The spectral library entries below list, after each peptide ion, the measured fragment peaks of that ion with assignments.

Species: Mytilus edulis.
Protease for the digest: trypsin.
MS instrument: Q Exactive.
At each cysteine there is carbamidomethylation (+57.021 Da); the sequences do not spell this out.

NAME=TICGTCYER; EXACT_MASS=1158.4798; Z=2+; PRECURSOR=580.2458
Mass,Height,label
84.045,13,imm(E-H2O)
84.081,17,
86.097,33,imm(L/I)
101.071,17,
102.055,10,imm(E)
110.071,3,
120.080,6,
127.087,5,
129.066,3,
129.102,22,
130.086,10,
133.043,27,imm(C(cam))
136.075,10,imm(Y)
142.122,3,
147.113,18,
155.081,11,
171.149,7,
172.107,7,
175.118,27,y1
183.076,3,
183.113,7,
187.144,100,a2
200.139,26,
203.102,3,
215.139,14,b2
218.059,3,CG internal
228.133,13,
243.134,3,
245.076,3,
260.196,9,
288.203,13,
303.212,3,
304.159,3,y2
357.177,3,
371.228,6,
389.237,3,
464.174,9,y7-H2O 2+
467.224,6,y3
473.181,6,y7 2+
504.266,11,
540.240,3,
561.294,3,
562.780,3,
571.785,12,
603.336,10,
627.252,10,y4
690.341,9,
714.362,8,
728.302,9,y5
731.390,9,
754.332,7,
762.356,3,
785.321,33,y6
803.426,19,
842.415,3,
854.346,3,
860.431,7,
883.376,9,
927.339,3,y7-H2O
928.318,5,y7-NH3
932.466,22,
933.458,7,
945.353,81,y7
961.472,12,
END
Posterior probability: 99%

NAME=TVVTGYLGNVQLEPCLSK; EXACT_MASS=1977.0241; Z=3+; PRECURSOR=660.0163
Mass,Height,label
136.076,35,imm(Y)
147.112,11,y1
159.091,5,
173.128,61,a2
175.119,9,
186.123,5,
187.144,24,
193.097,4,
197.127,4,
201.123,35,b2
202.081,4,
215.139,11,
228.134,4,VQ internal
230.095,4,PC-CO internal
234.144,9,y2
249.160,9,
258.089,22,PC internal
259.073,12,
261.153,7,
280.164,4,
285.155,4,LGN internal
322.139,15,TGY internal
344.164,8,
347.227,9,y3
369.122,9,
371.174,17,PCL internal
372.160,10,
398.203,4,
428.286,5,
433.242,17,
440.257,9,
507.259,9,y4
509.269,5,
516.283,4,
579.323,20,
586.299,8,y5-H2O
604.310,100,y5
644.300,5,
647.367,9,
688.326,4,
692.409,28,
705.342,7,
710.320,5,
715.337,22,y6-H2O
724.320,12,
733.351,17,y6
735.354,4,
766.408,5,
769.385,38,
805.492,49,
846.438,32,y7
876.518,4,
879.491,8,
904.562,13,
911.913,13,
956.488,5,y8-H2O
957.471,21,y8-NH3
974.496,15,y8
992.580,9,
1018.602,13,
1073.573,4,y9
1105.634,45,
1150.545,9,
1244.637,9,y11
END
Posterior probability: 99%

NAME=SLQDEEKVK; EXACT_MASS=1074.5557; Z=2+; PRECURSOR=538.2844
Mass,Height,label
84.045,11,imm(E-H2O)
84.081,15,imm(K-NH3)
86.097,25,imm(L/I)
87.055,7,
101.071,20,imm(Q)
102.055,3,imm(E)
104.053,3,
110.071,2,
128.107,3,
129.102,32,y1-H2O
130.086,9,y1-NH3
136.075,6,
147.112,15,y1
155.117,17,
159.112,7,
167.055,3,
173.128,100,a2
175.119,7,
187.107,2,
201.123,16,b2
203.120,17,
226.081,2,
227.065,1,
231.116,7,
240.133,5,EK-H2O internal
242.149,2,LQ internal
244.090,5,QD internal
246.180,6,y2
258.143,2,EK internal
299.060,7,
300.135,6,
301.058,7,
310.173,3,
318.147,2,
356.107,2,DEE-H2O internal
374.121,1,DEE internal
374.274,5,y3
417.033,2,
417.218,3,
420.710,1,
429.219,9,y7-H2O 2+
429.713,19,y7-NH3 2+
438.224,5,y7 2+
481.708,3,
486.250,2,y8-NH3 2+
502.171,2,
503.318,7,y4
583.269,1,
601.280,5,
602.296,6,
612.256,4,
614.349,3,y5-H2O
632.358,7,y5
659.318,28,
693.320,2,
712.316,6,
729.342,5,
747.385,22,y6
758.390,7,
845.418,27,
857.437,7,y7-H2O
858.419,20,y7-NH3
875.445,19,y7
976.455,3,
END
Posterior probability: 99%

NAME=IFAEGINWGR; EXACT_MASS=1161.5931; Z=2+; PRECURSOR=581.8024
Mass,Height,label
84.044,10,imm(E-H2O)
84.081,14,
86.096,100,imm(L/I)
87.055,4,imm(N)
88.039,4,
101.071,6,
102.055,6,imm(E)
110.071,7,
117.102,6,
120.080,72,imm(F)
129.102,11,
130.086,6,
136.075,20,
147.112,6,
157.132,10,
158.092,6,y1-NH3
159.091,5,imm(W)
173.128,15,
175.118,18,y1
185.127,5,
191.117,4,FA-CO internal
199.180,5,
200.138,4,IN-CO internal
201.085,4,AE internal
201.122,30,
207.112,19,
211.107,5,
213.085,4,
215.138,4,
218.149,5,
219.112,4,FA internal
219.148,4,
228.133,16,IN internal
229.117,5,
232.139,2,y2
233.164,32,a2
235.107,8,
261.158,15,b2
263.101,4,
298.138,5,
304.127,6,
331.197,5,
418.216,4,y3
428.285,3,
458.307,6,
485.307,6,
532.260,7,y4
571.391,4,
599.392,5,
605.321,6,
645.346,4,y5
693.394,8,
700.430,2,
702.366,24,y6
734.369,8,
805.412,5,
815.451,4,
822.433,9,
831.409,21,y7
902.443,54,y8
927.559,6,
934.480,13,
935.511,25,
1049.513,15,y9
END
Posterior probability: 99%